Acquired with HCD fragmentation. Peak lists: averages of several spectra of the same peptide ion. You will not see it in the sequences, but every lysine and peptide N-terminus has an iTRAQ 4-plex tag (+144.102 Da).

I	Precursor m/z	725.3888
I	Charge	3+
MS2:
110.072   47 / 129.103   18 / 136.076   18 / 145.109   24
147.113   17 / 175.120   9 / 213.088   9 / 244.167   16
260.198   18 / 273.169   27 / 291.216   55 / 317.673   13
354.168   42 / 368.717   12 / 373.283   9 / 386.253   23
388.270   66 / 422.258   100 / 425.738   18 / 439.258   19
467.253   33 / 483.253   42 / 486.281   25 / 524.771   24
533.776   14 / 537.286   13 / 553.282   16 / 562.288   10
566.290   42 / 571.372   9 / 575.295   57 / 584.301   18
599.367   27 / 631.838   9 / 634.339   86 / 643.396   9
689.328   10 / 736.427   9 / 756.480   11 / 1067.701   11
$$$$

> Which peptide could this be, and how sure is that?
NLNIHNDTTIFIPDMK - 99%

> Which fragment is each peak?
110.07	H immonium
145.11	tag ion
213.09	int. PD
291.22	y1
317.67	y4²⁺
368.72	b5²⁺
422.26	y2
425.74	b6²⁺
483.25	b7²⁺
486.28	b3
524.77	b8-H2O²⁺
533.78	b8²⁺
537.29	y3
571.37	a4
575.30	b9-H2O²⁺
584.30	b9²⁺
599.37	b4
631.84	b10-H2O²⁺
634.34	y4
736.43	b5

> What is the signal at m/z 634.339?
The signal at m/z 634.339 corresponds to y4, namely the last 4 residues (PDMK), charge 1+.

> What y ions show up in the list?
y1, y2, y3 and y4.